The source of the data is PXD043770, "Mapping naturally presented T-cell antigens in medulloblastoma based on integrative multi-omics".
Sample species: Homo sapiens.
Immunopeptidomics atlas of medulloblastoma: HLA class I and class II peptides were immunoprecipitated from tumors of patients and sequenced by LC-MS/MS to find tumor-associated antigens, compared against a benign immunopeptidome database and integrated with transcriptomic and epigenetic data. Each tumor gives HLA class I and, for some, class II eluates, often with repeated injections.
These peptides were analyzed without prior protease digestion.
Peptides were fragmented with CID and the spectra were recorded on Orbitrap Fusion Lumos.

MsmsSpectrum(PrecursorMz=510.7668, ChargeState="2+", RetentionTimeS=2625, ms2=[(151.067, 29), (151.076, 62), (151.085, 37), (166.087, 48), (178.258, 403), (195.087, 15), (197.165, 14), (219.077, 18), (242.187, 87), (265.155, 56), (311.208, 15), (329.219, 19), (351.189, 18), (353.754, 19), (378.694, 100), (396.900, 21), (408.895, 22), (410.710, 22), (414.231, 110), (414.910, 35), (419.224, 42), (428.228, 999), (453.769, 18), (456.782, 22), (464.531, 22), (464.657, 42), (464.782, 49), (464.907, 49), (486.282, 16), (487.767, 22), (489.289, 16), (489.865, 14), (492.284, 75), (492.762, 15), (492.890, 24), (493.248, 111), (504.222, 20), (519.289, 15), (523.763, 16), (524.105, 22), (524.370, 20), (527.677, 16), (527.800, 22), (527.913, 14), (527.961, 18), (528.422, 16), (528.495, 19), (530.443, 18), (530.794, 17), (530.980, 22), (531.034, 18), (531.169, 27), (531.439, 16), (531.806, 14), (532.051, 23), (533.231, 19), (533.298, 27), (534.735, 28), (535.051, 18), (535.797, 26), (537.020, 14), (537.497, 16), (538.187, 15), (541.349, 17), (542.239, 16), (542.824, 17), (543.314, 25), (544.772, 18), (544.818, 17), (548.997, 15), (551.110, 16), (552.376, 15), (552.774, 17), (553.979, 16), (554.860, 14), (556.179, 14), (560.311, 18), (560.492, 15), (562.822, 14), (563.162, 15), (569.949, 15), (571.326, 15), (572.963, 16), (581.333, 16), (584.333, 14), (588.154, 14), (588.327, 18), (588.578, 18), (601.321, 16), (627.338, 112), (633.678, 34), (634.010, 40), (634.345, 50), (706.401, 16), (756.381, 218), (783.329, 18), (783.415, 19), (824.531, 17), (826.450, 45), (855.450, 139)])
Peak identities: b7²⁺ = 428.228; b6 = 756.381; b7 = 855.450; b5 = 627.338; b6²⁺ = 378.694; y2 = 265.155; y1 = 166.087; y6 = 826.450; b7-H2O²⁺ = 419.224; b3 = 351.189; b2 = 195.087
Ranked matches:
1. GHRYIEVF (98%)
Modified residues: none | Calculated monoisotopic mass: 1019.5189 Da | Share of listed intensity explained: 41% | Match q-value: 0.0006 | Organism: Homo sapiens | Precursor neutral mass: 1019.519 Da | Order taken from the database: G1-H2, Y4-I5